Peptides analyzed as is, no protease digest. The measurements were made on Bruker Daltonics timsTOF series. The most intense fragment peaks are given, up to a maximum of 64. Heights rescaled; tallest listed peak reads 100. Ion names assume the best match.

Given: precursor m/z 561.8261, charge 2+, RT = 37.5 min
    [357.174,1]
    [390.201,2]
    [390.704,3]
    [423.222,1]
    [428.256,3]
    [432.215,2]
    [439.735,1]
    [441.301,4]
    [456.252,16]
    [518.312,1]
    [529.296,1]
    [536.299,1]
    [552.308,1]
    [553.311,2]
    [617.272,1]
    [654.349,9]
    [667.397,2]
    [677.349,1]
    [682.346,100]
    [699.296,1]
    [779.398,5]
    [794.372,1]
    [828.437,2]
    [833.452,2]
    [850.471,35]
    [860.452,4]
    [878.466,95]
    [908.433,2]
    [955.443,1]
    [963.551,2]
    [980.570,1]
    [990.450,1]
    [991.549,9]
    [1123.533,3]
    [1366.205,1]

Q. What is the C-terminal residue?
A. L/I, leucine or isoleucine.

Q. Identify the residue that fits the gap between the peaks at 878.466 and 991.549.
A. A residue mass of 113.084, that of leucine or isoleucine (L/I), matches the observed gap of 113.083.

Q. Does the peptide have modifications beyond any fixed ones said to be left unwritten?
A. No, nothing to report.

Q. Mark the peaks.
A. [(441.301, "y4"), (667.397, "y6"), (456.252, "b4"), (682.346, "b6"), (779.398, "b7"), (390.201, "b7²⁺"), (878.466, "b8"), (439.735, "b8²⁺"), (991.549, "b9"), (860.452, "b8-H2O"), (428.256, "a4"), (654.349, "a6"), (850.471, "a8"), (963.551, "a9"), (423.222, "int. VPEP"), (536.299, "int. PEPVL")]

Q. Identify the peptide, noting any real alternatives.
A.
1) REAVPEPVLL (0.99)

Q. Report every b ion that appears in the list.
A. b4, b6, b7, b8 and b9.

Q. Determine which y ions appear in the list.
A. y4 and y6.